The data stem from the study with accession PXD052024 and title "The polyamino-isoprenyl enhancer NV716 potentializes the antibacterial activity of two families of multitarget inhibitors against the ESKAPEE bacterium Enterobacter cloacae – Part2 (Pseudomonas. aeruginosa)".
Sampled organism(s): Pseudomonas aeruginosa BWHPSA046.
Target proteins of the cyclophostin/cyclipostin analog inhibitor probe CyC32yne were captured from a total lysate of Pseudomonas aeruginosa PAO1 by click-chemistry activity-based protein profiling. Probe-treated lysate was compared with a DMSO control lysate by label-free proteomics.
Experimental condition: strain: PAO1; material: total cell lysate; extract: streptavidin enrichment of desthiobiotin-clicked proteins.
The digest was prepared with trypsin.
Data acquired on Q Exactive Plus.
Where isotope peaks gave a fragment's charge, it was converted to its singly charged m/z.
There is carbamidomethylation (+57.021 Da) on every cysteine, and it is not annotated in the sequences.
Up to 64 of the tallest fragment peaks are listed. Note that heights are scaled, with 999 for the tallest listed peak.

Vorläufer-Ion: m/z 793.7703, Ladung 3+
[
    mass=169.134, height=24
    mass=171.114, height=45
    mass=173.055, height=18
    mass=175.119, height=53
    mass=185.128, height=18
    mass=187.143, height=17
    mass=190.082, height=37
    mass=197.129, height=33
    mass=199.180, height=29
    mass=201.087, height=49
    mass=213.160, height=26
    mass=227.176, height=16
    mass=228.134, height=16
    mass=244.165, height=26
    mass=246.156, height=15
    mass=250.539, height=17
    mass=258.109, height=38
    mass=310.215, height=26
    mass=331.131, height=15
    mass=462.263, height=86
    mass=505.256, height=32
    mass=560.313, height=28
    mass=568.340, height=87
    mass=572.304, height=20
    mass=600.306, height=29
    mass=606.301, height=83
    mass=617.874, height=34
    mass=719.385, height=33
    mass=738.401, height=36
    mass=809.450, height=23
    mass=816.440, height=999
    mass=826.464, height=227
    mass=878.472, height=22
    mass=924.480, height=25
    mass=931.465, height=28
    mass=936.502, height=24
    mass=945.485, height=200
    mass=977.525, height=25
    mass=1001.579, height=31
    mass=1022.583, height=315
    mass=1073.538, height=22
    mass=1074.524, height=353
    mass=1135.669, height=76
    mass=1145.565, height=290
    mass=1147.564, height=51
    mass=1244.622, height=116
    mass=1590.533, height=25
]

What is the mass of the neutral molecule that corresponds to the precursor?
Take the m/z, subtract 1.00728, multiply what remains by 3, and you get 2378.289 Da.

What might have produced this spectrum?
LLAQETGLPVIVAEEPLTCVAR
Posterior probability: 0.99

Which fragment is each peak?
y7 = 816.440; y9 = 1074.524; b10 = 1022.583; y10 = 1145.565; b8 = 826.464; y8 = 945.485; y11 = 1244.622; y5 = 606.301; b11 = 1135.669; y1 = 175.119; internal AE = 201.087; internal GL = 171.114; internal QE = 258.109; internal PV = 197.129; y6 = 719.385; y4 = 505.256; a2 = 199.180; internal LPV = 310.215; internal VI = 213.160; y18++ = 977.525; internal PV-CO = 169.134; b8-NH3 = 809.450; internal LA = 185.128; b2 = 227.176; y2 = 246.156

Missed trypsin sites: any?
No missed sites.

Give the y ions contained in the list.
y1, y2, y4, y5, y6, y7, y8, y9, y10, y11 and y18.

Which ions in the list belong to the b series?
b2, b8, b10 and b11.

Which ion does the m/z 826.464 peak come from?
m/z 826.464 = b8; the first 8 residues (LLAQETGL), charge 1+.